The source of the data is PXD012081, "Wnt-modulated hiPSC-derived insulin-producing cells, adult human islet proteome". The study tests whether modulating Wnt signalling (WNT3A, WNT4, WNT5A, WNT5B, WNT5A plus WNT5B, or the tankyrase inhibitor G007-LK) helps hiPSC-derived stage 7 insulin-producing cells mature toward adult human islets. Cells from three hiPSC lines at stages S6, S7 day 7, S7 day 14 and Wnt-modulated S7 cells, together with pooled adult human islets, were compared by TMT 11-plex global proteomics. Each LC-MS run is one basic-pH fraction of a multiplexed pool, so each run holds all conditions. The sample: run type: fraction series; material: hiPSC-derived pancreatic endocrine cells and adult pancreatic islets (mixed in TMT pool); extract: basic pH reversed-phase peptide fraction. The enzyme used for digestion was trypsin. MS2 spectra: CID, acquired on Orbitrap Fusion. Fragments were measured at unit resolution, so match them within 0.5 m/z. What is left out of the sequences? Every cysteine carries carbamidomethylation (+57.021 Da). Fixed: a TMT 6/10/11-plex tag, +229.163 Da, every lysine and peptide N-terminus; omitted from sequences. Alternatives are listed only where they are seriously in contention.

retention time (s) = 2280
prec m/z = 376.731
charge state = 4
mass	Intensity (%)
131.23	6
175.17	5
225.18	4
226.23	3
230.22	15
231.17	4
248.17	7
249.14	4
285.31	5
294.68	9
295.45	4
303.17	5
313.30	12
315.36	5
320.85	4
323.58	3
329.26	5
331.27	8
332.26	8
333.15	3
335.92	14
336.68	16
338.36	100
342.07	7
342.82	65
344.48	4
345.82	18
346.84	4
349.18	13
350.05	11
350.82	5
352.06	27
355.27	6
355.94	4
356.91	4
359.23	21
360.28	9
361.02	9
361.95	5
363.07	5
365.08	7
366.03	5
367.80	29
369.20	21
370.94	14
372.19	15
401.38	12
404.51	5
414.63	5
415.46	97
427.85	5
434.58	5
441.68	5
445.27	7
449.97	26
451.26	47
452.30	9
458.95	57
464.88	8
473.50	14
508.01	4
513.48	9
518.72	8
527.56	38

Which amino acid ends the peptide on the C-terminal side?
Arginine (R)

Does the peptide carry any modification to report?
Modifications to report: none.

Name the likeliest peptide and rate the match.
KLESHLYR - confident, 98%

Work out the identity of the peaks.
y1 175.17; y3 451.26; b3 2+ 415.46; b4 2+ 458.95; b5 2+ 527.56; y4 2+ or b1 2+ 294.68; y5 2+ or y2 338.36; y3 isotope 452.30